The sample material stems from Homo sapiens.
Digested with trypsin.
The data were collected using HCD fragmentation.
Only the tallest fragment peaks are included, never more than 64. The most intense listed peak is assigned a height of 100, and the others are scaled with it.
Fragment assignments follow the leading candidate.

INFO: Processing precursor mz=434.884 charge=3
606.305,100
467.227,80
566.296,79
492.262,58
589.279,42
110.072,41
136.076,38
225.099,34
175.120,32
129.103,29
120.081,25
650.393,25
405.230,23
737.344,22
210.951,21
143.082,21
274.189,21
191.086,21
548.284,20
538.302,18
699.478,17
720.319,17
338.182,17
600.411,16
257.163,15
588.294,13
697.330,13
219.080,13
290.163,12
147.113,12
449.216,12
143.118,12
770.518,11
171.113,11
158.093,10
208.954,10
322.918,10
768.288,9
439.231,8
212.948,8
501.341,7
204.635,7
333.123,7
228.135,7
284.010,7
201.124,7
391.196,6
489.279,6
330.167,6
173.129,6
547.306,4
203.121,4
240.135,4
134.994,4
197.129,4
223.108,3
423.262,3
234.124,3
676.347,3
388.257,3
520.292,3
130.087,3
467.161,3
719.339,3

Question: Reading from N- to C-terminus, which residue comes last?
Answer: Arginine (R).

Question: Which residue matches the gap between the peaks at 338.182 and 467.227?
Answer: Taking the difference yields 129.045, in agreement with glutamate (E), residue mass 129.043.

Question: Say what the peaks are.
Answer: 175.120 = y1+, 274.189 = y2+, 405.230 = y3+, 203.121 = y3++, 492.262 = y4+, 606.305 = y5+, 737.344 = y6+, 225.099 = b2+, 338.182 = b3+, 467.227 = b4+, 566.296 = b5+, 697.330 = b6+, 158.093 = y1-NH3+, 257.163 = y2-NH3+, 588.294 = y5-H2O+, 589.279 = y5-NH3+, 719.339 = y6-H2O+, 720.319 = y6-NH3+, 449.216 = b4-H2O+, 548.284 = b5-H2O+, 439.231 = a4+, 538.302 = a5+, 173.129 = SL-CO internal, 191.086 = SM-CO internal, 201.124 = SL internal, 219.080 = SM internal, 330.167 = SLE internal, 333.123 = MNS internal, 110.072 = Imm-H

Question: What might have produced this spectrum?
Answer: {"HSLEVMNSMVR": 0.99}

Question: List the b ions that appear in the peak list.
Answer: b2, b3, b4, b5 and b6.